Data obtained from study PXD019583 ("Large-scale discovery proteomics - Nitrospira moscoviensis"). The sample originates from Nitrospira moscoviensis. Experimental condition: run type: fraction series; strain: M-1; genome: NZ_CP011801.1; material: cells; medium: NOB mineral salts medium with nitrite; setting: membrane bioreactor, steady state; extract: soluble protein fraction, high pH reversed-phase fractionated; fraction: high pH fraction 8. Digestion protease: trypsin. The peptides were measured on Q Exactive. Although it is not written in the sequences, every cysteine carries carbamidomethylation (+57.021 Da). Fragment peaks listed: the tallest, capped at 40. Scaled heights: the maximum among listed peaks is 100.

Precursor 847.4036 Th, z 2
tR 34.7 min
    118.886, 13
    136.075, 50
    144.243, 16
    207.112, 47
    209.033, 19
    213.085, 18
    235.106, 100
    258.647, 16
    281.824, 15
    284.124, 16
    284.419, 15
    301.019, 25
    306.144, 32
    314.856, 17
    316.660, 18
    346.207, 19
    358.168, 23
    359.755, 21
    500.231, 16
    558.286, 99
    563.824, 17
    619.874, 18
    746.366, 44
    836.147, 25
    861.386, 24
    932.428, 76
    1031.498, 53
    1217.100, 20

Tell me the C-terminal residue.
Residue: lysine (K).

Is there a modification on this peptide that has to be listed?
No.

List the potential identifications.
YAASGNVVADSTPDAQK [secure, 99%]

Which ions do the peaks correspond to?
346.207 is y3; 558.286 is y5; 746.366 is y7; 861.386 is y8; 932.428 is y9; 1031.498 is y10; 235.106 is b2; 306.144 is b3; 207.112 is a2; 213.085 is internal PD; 284.124 is internal PDA; 358.168 is internal SGNV; 136.075 is Y immonium

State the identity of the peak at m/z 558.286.
The signal at m/z 558.286 corresponds to y5, namely the last 5 residues (PDAQK), charge 1+.